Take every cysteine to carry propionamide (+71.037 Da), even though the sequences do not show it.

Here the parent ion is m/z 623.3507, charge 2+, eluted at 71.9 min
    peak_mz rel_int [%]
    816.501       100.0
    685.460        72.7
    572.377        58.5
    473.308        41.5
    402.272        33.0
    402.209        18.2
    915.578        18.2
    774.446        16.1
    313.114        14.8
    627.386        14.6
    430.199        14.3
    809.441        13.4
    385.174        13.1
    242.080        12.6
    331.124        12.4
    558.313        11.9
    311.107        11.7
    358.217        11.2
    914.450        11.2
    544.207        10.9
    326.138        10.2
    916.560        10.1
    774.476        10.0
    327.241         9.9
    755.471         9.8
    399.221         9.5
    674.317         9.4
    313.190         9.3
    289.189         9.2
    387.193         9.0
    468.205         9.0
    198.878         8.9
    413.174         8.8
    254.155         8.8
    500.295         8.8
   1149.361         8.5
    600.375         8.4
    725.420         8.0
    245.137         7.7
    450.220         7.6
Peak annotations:
| m/z | ion |
|---|---|
| 289.19 | y3 |
| 313.11 | b3-H2O |
| 331.12 | b3 |
| 402.27 | y4 |
| 430.20 | b4 |
| 473.31 | y5 |
| 544.21 | b5-NH3 |
| 572.38 | y6 |
| 674.32 | b6 |
| 685.46 | y7 |
| 816.50 | y8 |
| 915.58 | y9 |
Top candidate: DTNVMLVALAAK
Estimated probability: 0.99
Runners-up: -
Modifications: none
Mass error: +5.6 ppm
Explained intensity: 57%
Bond coverage: 7 of 11
Taxon: Homo sapiens
Residues whose order the peaks leave open: D1-N3, A10-K12

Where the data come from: Derived from Homo sapiens. Experimental condition: material: cerebral cortex; clinical group: chronic traumatic encephalopathy; extract: sarkosyl-insoluble fraction. The digestion used trypsin. Mass spectrometer: timsTOF Pro.